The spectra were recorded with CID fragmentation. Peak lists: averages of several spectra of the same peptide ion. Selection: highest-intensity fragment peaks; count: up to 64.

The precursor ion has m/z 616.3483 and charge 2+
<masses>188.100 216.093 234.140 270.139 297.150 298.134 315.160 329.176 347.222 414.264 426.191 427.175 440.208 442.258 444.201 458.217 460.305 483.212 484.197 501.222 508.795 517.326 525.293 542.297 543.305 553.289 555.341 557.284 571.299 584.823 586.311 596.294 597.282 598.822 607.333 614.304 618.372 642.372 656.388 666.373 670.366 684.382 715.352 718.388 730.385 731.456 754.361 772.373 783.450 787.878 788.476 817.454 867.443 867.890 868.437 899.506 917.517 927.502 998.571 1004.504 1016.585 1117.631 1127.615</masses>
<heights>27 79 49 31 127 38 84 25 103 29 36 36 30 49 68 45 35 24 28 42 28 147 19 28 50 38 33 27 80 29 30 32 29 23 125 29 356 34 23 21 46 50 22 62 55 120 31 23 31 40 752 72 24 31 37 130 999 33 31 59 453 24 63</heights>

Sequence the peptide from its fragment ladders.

For precursor m/z 616.3483 and charge 2+: neutral mass 1230.682 Da.

The y-ion series, read from the C-terminus, with a start of 19.018 (water plus a proton):
y2 234.140: +215.122 = maybe K + S; order not shown
y3 347.222: +113.082 = L/I
y4 460.305: +113.083 = L/I
y5 517.326: +57.021 = G
y6 618.372: +101.046 = T
y7 731.456: +113.084 = L/I
y8 788.476: +57.020 = G
y9 917.517: +129.041 = E
y10 1016.585: +99.068 = V
y11 1117.631: +101.046 = T
Intact peptide (MH+) less the final y ion: 114.06 = N

Stepping through the b ions from the N-terminus, beginning from a proton (1.007):
b2 216.093: +215.086 = maybe N + T, or Q + S; order not shown
b3 315.160: +99.067 = V
b4 444.201: +129.041 = E
b5 501.222: +57.021 = G
b6 614.304: +113.082 = L/I
b7 715.352: +101.048 = T
b8 772.373: +57.021 = G

Together the steps give NTVEGLTGLL<215.122>, with each open stretch written as its mass. Read L as L or I.

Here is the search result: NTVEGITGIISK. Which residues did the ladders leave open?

SK accounts for the 215.122 gap (calc. 215.127).
Whole peptide: calculated 1230.682 Da, measured 1230.682.

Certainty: 0.99
Identified fragments: 188.100 (a2), 216.093 (b2), 234.140 (y2), 297.150 (b3-18), 298.134 (b3-17), 315.160 (b3), 329.176 (internal GITG), 347.222 (y3), 426.191 (b4-18), 427.175 (b4-17), 444.201 (b4), 460.305 (y4), 483.212 (b5-18), 484.197 (b5-17), 501.222 (b5), 508.795 (y10(2+)), 517.326 (y5), 586.311 (a6), 596.294 (b6-18), 597.282 (b6-17), 607.333 (precursor-18(2+)), 614.304 (b6), 618.372 (y6), 715.352 (b7), 731.456 (y7), 754.361 (b8-18), 772.373 (b8), 788.476 (y8), 867.443 (b9-18), 868.437 (b9-17), 899.506 (y9-18), 917.517 (y9), 1016.585 (y10), 1117.631 (y11)